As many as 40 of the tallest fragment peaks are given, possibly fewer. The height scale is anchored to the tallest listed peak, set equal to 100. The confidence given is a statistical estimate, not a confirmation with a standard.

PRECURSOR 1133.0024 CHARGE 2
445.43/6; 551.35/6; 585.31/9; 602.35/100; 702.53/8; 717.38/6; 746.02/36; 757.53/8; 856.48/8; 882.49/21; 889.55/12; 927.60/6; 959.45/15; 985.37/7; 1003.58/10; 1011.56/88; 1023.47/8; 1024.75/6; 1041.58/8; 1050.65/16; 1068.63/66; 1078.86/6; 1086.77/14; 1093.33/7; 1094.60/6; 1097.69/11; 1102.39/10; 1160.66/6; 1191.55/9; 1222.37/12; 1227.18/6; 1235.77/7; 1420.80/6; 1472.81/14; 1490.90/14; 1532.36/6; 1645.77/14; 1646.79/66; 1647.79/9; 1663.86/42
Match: QDAC(cam)QGDSGGVFAVRDPNTDR
Confidence: 90%
Mods: carbamidomethylation on C4
Formula: C90H141N31O36S
Monoisotopic mass: 2263.9876 Da
Error: +1.2 ppm
Explained intensity: 63%
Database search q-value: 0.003
Organism: Homo sapiens
Residues the ladder does not order: Q1-D2, A3-D7, G9-F12, A13-R15, P17-R21
Ions assigned: 602.35 = y5 | 717.38 = y6 | 702.53 = y13^2 | 1490.90 = y14 | 746.02 = y14^2 | 1011.56 = y19^2 | 1222.37 = b12 | 1663.86 = b16 | 856.48 = y7-NH3 | 1472.81 = y14-H2O | 757.53 = b7-H2O | 959.45 = b10-NH3 | 1646.79 = b16-NH3 | 585.31 = b5-H2O or y5-NH3 | 1645.77 = b16-H2O or y16-NH3 | 1647.79 = b16-NH3 M+1

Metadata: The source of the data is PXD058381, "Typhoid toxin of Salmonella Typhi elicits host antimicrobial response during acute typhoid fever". organism=Homo sapiens. Experimental condition: material: blood plasma, immunodepleted of 14 abundant proteins. Proteins were subjected to digestion with trypsin. Instrument and fragmentation method: LTQ Orbitrap Elite, CID. Fragment masses are of low resolution, good to about 0.5 m/z.